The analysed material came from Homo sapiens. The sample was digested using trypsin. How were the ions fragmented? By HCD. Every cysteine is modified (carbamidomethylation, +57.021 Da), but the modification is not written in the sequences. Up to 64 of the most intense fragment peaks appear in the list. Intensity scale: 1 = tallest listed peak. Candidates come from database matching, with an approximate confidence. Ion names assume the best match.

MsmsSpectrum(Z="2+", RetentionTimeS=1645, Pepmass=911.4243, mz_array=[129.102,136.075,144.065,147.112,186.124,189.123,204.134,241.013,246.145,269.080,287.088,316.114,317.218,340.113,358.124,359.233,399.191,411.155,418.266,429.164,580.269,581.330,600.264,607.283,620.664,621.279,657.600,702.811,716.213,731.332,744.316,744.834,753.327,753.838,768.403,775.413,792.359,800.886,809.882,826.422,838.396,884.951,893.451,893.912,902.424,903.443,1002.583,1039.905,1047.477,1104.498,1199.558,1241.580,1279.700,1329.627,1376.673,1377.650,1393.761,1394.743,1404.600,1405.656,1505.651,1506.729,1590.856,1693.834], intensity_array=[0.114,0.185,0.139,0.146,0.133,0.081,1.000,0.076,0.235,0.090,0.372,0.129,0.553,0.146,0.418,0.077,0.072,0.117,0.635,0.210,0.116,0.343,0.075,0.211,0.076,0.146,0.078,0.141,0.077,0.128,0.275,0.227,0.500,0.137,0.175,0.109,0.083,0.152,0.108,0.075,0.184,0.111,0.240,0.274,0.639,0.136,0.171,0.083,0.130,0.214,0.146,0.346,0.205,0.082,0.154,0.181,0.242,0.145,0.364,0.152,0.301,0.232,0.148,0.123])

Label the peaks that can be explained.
{"y1": 147.11, "y2": 204.13, "y3": 317.22, "y4": 418.27, "y5": 581.33, "y7": 775.41, "y14^2": 768.40, "b2": 287.09, "b3": 358.12, "b4": 429.16, "b11^2": 621.28, "b12": 1404.60, "b12^2": 702.81, "b13": 1505.65, "b13^2": 753.33, "y1-H2O": 129.10, "y2-H2O": 186.12, "y12-NH3": 1376.67, "b2-H2O": 269.08, "b3-H2O": 340.11, "b4-H2O": 411.16, "b13-H2O^2": 744.32, "a1": 144.07, "precursor-H2O^2": 902.42, "Imm-Y": 136.08}

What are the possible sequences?
[Acetyl]-EDAANNYARGHYTIGK
P(correct): 99%

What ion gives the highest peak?
You are looking at y2 at m/z 204.134, which corresponds to the last 2 residues (GK), charge 1+.

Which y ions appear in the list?
y1, y2, y3, y4, y5, y7 and y14.